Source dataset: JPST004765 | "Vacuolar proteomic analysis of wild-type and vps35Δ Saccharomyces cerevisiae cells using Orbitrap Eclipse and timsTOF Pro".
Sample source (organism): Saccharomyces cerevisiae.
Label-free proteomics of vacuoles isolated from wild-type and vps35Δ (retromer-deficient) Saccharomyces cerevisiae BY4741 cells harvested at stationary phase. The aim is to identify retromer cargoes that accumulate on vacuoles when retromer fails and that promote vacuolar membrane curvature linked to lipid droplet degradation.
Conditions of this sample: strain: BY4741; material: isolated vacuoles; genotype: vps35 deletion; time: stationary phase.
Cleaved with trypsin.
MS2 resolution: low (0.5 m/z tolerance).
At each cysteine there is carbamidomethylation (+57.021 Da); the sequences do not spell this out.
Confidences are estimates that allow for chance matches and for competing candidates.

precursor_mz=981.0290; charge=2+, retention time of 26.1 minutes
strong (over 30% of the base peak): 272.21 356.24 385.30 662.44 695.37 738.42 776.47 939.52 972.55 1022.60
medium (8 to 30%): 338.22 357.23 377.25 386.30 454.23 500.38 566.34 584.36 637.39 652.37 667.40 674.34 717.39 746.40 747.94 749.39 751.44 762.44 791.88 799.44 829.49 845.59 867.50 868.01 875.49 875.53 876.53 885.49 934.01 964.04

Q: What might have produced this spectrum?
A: LNQLNENIFVDYLLPR
Probability: 0.99

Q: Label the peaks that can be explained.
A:
y(2)	272.21
b(3)-H2O	338.22
b(3)	356.24
b(3) 13C	357.23
y(3)	385.30
b(5)-NH3	566.34
b(6)-NH3	695.37
y(6)	776.47
y(14)++	867.50
y(7)	875.53
b(8)	939.52
y(8)	1022.60

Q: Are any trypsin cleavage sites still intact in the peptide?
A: No site was missed.

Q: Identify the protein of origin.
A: Serine/threonine-protein kinase VPS15 (VPS15, P22219), residues 498 to 513.

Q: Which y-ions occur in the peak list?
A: y2, y3, y6, y7, y8 and y14.

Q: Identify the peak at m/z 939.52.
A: The ion observed at m/z 939.52 is b(8). It represents the first 8 residues (LNQLNENI), charge 1+.